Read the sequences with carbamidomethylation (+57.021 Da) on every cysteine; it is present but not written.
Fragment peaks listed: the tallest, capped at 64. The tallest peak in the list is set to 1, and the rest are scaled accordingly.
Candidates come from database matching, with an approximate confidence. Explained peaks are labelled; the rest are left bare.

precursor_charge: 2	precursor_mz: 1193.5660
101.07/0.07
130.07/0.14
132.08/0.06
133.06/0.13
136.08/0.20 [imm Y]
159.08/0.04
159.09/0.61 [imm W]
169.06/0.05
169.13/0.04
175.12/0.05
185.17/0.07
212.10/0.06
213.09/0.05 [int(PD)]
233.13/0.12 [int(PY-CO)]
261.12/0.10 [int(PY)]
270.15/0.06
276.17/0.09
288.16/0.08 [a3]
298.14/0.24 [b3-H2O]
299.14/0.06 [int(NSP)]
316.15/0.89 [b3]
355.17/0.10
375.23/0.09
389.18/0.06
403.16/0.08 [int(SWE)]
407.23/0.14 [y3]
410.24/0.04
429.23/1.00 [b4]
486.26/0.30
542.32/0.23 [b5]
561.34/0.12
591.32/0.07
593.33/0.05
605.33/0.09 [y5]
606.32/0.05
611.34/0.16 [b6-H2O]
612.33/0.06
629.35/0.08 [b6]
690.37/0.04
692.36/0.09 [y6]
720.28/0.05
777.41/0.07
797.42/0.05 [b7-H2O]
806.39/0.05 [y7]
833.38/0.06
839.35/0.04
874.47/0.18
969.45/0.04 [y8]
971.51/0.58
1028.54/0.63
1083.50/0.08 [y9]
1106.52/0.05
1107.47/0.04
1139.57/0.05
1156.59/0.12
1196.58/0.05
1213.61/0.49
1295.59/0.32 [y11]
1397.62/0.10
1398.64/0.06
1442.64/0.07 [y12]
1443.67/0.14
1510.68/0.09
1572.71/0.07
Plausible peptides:
1. [Formyl]-TSVLLSWEFPDNYNSPTPYK, 90%
Modified residues: formylation on the N-terminus; Molecular formula: C111H156N24O35; Error: +0.4 ppm; Backbone bonds with an ion: 12 of 19; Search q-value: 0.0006; Measured neutral mass: 2385.117 Da; Residues the ladder does not order: T1-V3, W7-E8, P10-D11, P16-T17, P18-K20

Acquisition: Species listed for the study: Mus musculus and Rattus norvegicus. Sample details: genotype: T178B knockdown (shRNA); treatment: affinity purification with anti-PTPRS; method: Q Exactive HF-X, HCD top25. Digest: trypsin.